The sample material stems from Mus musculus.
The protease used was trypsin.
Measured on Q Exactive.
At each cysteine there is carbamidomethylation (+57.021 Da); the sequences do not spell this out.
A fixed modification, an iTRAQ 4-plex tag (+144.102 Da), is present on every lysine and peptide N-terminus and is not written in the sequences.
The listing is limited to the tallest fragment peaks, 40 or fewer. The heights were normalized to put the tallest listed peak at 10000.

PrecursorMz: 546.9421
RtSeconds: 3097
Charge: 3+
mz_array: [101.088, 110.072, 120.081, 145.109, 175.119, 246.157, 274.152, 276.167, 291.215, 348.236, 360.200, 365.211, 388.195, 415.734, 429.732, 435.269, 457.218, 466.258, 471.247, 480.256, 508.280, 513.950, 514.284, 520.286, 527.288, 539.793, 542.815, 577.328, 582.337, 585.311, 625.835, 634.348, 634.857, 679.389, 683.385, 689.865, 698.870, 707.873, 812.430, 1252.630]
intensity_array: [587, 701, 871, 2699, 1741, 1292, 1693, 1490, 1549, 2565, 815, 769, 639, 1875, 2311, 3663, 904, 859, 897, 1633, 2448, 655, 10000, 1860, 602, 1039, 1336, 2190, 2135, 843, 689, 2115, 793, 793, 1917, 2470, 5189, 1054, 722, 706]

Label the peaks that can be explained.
{"y_1+": 291.215, "y_2+": 348.236, "y_3+": 435.269, "y_4+": 582.337, "y_5+": 683.385, "y_6+": 812.430, "y_7++": 542.815, "b_1+": 274.152, "b_2+": 388.195, "y_8-H3PO4++": 577.328, "y_9-H3PO4++": 634.348, "b_3-H3PO4+": 457.218, "b_4-H3PO4++": 365.211, "b_5-H3PO4++": 429.732, "b_6-H3PO4++": 480.256, "a_1+": 246.157, "a_2+": 360.200, "precursor-H3PO4+++": 514.284, "F immonium": 120.081, "tag ion": 145.109}

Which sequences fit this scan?
  ENS[Phospho]KETFSGK: 99%

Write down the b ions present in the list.
b1 and b2.

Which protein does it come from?
Zinc finger MYM-type protein 4 (Zmym4, A2A791), residues 159 to 168.